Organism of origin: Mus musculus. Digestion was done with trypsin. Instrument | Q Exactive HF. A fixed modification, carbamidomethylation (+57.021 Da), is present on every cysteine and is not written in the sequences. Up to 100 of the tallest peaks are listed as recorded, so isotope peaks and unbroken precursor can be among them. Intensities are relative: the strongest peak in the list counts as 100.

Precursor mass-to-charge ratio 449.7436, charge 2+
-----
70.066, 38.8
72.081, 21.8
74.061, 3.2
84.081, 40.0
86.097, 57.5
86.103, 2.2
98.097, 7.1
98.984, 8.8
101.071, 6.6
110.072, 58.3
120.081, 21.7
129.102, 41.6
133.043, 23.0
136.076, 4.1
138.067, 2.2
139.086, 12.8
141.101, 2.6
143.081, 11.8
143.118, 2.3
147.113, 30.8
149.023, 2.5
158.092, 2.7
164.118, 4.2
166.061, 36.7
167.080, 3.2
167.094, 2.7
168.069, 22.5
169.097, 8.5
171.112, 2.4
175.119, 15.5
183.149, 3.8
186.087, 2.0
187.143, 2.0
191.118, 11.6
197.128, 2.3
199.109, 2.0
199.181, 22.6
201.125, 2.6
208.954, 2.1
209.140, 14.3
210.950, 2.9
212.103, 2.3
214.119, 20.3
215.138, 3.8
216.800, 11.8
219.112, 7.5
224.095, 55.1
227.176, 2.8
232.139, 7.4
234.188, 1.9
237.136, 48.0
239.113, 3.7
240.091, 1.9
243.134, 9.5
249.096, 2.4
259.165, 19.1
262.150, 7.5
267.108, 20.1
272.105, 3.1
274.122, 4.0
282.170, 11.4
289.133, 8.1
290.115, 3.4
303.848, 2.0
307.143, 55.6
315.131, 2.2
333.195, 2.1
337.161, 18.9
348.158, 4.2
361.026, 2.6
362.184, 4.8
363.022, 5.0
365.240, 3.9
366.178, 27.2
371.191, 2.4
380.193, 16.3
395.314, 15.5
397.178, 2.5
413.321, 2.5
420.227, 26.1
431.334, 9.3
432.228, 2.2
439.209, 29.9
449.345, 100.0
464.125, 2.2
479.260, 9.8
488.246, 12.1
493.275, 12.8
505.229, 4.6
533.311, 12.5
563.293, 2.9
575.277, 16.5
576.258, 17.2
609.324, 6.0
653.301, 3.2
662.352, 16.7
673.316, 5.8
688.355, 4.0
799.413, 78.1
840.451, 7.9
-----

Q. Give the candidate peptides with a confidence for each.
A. VHEILCK, secure

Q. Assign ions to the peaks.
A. 147.113 (y1+) | 307.143 (y2+) | 420.227 (y3+) | 533.311 (y4+) | 662.352 (y5+) | 799.413 (y6+) | 237.136 (b2+) | 366.178 (b3+) | 479.260 (b4+) | 129.102 (y1-H2O+) | 289.133 (y2-H2O+) | 290.115 (y2-NH3+) | 209.140 (a2+) | 362.184 (internal-HEI-H2O) | 380.193 (internal-HEI) | 493.275 (internal-HEIL) | 72.081 (V immonium) | 84.081 (K-NH3 immonium) | 86.097 (L/I immonium) | 110.072 (H immonium) | 133.043 (C(cam) immonium)

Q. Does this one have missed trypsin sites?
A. None present.

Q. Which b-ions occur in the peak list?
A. b2, b3 and b4.

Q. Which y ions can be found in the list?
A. y1, y2, y3, y4, y5 and y6.

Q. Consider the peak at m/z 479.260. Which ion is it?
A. m/z 479.260 represents b4+, namely the first 4 residues (VHEI), charge 1+.